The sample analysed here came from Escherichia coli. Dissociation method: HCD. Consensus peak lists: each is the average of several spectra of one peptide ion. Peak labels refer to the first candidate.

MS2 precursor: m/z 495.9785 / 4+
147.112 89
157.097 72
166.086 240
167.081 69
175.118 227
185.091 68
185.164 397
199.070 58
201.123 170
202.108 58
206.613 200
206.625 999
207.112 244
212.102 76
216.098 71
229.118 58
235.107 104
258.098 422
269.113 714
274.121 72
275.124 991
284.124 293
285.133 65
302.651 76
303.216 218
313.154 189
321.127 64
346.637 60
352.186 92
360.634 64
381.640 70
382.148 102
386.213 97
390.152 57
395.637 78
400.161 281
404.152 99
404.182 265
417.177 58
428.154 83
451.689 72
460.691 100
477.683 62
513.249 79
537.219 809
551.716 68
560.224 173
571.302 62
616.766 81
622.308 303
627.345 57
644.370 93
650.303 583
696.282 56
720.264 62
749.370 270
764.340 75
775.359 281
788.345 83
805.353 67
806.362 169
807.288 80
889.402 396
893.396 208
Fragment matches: 166.086: y1 +F, 313.154: y2 +F, 788.345: y6, 560.224: y9²⁺ +C[+57.0215]GN, 616.766: y10²⁺ +I, 275.124: b2 +HH, 537.219: b4 +FD, 269.113: b4²⁺, 650.303: b5 +L, 749.370: b6 +V, 551.716: y9-NH3²⁺, 404.182: b3-H2O, 622.308: a5, 400.161: HFD internal, 513.249: HFDL internal
Ranked matches:
* HHFDLVIC[+57.0215]GNHNHSFF (almost certain, 99%)
Share of listed intensity explained: 43%
Bonds covered: 8 of 15
From protein: Universal stress protein C (uspC, P46888)
Residues whose order the peaks leave open: F3-D4, C8-N10, H11-S14